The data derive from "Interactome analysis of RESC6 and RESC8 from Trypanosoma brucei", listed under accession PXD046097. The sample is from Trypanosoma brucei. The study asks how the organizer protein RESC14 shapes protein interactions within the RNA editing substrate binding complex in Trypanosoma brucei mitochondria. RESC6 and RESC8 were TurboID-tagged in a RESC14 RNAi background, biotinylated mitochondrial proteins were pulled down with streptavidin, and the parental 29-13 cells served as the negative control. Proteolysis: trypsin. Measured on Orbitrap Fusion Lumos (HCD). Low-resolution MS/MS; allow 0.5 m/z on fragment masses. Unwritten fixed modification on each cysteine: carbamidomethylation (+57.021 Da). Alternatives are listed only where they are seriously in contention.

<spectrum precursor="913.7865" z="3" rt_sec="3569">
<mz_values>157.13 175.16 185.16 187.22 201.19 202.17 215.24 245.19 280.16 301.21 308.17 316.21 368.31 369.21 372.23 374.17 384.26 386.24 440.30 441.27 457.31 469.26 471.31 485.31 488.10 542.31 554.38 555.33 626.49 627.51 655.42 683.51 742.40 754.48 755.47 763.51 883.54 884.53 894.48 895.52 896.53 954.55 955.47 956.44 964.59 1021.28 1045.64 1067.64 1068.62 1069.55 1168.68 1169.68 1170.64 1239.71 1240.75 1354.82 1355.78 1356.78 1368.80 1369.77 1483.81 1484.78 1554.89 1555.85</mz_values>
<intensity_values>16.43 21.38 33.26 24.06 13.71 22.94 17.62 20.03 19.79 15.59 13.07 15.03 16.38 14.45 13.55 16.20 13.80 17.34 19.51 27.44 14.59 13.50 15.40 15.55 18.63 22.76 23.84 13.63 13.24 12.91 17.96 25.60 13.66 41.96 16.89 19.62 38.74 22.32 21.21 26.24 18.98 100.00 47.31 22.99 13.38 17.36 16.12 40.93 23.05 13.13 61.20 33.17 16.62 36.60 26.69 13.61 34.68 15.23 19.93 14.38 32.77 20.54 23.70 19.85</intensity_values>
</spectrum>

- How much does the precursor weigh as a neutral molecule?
  2738.338 Da, which is the difference m/z − 1.00728 multiplied by 3.

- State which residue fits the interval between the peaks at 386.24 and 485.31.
  They sit 99.07 apart, and that matches valine (V) (residue mass 99.07).

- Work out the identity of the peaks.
    175.16 y1
  441.27 y3
  554.38 y4
  683.51 y5
  754.48 y6
  883.54 y7
  954.55 y8
  1067.64 y9
  1168.68 y10
  1239.71 y11
  1368.80 y12
  1483.81 y13
  1554.89 y14
  964.59 y17++
  1021.28 y18++
  185.16 b2
  386.24 b4
  485.31 b5
  368.31 b4-H2O
  157.13 a2 or y1-H2O
  457.31 a5 or y12+++
  755.47 y6 isotope
  884.53 y7 isotope
  955.47 y8 isotope
  1068.62 y9 isotope
  1169.68 y10 isotope
  1240.75 y11 isotope
  1369.77 y12 isotope
  1484.78 y13 isotope
  1555.85 y14 isotope

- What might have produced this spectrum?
  LASNVTLLDEEADEATIAEAELHER, probability 99%

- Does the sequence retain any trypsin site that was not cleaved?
  The peptide contains none.

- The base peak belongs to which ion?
  m/z 954.55 is due to y8, that is, the last 8 residues (AEAELHER), charge 1+.

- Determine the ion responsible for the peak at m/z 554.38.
  The identity of the m/z 554.38 peak is y4: the last 4 residues (LHER), charge 1+.

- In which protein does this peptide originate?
  Uncharacterized protein (Tb11.01.8150, Q381E0), residues 560 to 584.